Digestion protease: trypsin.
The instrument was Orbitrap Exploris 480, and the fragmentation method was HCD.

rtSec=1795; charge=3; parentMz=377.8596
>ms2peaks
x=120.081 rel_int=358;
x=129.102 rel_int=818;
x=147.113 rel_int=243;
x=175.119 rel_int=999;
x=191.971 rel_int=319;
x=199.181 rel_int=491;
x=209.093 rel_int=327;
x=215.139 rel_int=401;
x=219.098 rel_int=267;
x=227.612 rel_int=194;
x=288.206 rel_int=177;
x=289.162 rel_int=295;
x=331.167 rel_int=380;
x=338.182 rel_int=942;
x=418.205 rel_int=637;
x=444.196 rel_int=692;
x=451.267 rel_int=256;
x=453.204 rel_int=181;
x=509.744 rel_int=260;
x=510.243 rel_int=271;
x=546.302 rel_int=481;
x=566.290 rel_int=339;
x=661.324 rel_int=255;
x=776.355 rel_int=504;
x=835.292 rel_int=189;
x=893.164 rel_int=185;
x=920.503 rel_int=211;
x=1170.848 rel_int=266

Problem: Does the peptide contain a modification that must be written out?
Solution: No, none.

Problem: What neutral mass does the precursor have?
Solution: 1130.557 Da, from (m/z − 1.00728) × 3.

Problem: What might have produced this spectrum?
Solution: LLEDDKENR
Match confidence: 0.99

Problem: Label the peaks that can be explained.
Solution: 175.119 (y1), 199.181 (a2), 289.162 (y2), 331.167 (y5^2), 418.205 (y3), 444.196 (y7-H2O^2), 453.204 (y7^2), 509.744 (y8^2), 510.243 (y8^2 isotope), 546.302 (y4), 566.290 (precursor^2), 661.324 (y5), 776.355 (y6)

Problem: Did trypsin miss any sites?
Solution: 1: after K6.

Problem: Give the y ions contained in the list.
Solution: y1, y2, y3, y4, y5, y6, y7 and y8.